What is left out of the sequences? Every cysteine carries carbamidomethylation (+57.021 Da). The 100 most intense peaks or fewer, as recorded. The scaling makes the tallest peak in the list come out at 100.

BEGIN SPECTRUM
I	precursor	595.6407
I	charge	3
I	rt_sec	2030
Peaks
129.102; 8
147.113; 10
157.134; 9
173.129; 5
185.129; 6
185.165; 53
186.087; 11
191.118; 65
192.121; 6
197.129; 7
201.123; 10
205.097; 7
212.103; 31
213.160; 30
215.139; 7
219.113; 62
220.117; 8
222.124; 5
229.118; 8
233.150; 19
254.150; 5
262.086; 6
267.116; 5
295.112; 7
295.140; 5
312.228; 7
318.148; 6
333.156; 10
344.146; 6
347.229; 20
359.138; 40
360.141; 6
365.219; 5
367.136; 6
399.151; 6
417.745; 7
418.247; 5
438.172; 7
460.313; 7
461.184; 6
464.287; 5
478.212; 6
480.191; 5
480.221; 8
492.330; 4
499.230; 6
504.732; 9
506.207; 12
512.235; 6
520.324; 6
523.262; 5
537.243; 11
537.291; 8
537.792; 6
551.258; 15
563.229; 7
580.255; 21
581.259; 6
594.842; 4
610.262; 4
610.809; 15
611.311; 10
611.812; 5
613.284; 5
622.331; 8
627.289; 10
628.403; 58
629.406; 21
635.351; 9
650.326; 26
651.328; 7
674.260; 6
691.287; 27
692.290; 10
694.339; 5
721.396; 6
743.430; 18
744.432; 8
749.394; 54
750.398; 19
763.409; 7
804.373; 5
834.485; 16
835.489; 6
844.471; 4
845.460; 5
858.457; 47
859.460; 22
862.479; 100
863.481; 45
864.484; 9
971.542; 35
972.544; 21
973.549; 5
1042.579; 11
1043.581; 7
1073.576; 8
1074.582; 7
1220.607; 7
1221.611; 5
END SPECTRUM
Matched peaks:
ion	m/z
y(2)+	233.150
b(2)+	213.160
b(3)+	312.228
b(5)+	520.324
b(6)+	635.351
b(7)+	749.394
b(8)+	862.479
b(10)+	1073.576
b(10)++	537.291
b(11)+	1220.607
b(11)++	610.809
y(2)-H2O+	215.139
b(8)-H2O+	844.471
a(2)+	185.165
a(5)+	492.330
a(7)+	721.396
a(8)+	834.485
int(FGQ)	333.156
int(PNM[Oxidation])	359.138
int(HDN)	367.136
int(AHDN)	438.172
int(M[Oxidation]FGQ)	480.191
int(HDNI)	480.221
int(PNM[Oxidation]F)	506.207
int(PNM[Oxidation]FG)	563.229
int(PNM[Oxidation]FGQ)	691.287
int(PNM[Oxidation]) 13C	360.141
b(10)++ 13C	537.792
b(11)++ 13C	611.311
b(11)++ 13C2	611.812
int(PNM[Oxidation]FGQ) 13C	692.290
b(7)+ 13C	750.398
a(8)+ 13C	835.489
b(8)+ 13C	863.481
b(8)+ 13C2	864.484
b(10)+ 13C	1074.582
b(11)+ 13C	1221.611
Rank 1: VIVAHDNIPNM[Oxidation]FGQIT [99%]
Elemental formula: C79H125N21O24S
Mass error: +4.2 ppm
Matched intensity: 43%
Backbone bonds with an ion: 9 of 15
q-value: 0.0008
From protein: D-3-phosphoglycerate dehydrogenase (Cthe_3035, A3DJV2)
Specificity: one end was not made by the enzyme
Order not fixed by the main ion series: V1-I2, A4-H5, P9-N10, F12-Q14, I15-T16

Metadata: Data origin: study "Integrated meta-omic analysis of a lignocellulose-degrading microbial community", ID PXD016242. The sample: organism: SEM1b microbial consortium (Ruminiclostridium thermocellum, Coprothermobacter proteolyticus, Methanothermobacter thermautotrophicus and others); material: cells from culture; medium: spruce cellulose medium; time: 38 h. Enzyme: trypsin. These are HCD spectra acquired on Q Exactive.